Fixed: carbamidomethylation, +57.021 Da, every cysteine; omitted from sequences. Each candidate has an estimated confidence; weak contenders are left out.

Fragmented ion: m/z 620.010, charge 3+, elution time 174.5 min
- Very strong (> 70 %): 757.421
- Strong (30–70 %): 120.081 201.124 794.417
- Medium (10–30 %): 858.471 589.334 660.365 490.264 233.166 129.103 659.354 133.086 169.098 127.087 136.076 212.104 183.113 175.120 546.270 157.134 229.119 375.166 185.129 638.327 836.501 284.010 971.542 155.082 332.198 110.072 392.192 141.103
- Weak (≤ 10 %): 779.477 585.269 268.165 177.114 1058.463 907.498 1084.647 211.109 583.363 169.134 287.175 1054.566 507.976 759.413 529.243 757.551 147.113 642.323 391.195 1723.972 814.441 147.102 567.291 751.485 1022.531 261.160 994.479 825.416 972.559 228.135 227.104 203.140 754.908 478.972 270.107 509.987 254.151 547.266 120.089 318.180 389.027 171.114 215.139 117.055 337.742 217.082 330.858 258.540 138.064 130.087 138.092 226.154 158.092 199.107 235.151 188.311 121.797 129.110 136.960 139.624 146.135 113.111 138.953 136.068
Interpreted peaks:
ion	m/z
y(1)	175.120
y(3)	391.195
y(4)	490.264
y(5)	589.334
y(6)	660.365
y(7)	757.421
y(8)	858.471
y(10)	1084.647
y(1)-NH3	158.092
int PAV	268.165
int PNY	375.166
Imm-Y	136.076
Best candidate: [Carbamyl]-EVPNYKLITPAVVSER, 0.60; else EVPNYK[Carbamyl]LITPAVVSER, 0.35
The doubt is over which residue is modified.
Source protein: Small ribosomal subunit protein eS25 (RPS25, P62851)
Neutral mass: 1857.008 Da

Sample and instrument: Source organism: Homo sapiens. Experimental condition: strain: HEK293T; material: cells; method: Q Exactive, data-dependent MS/MS. Proteolysis was carried out with trypsin. Fragmentation was carried out by HCD.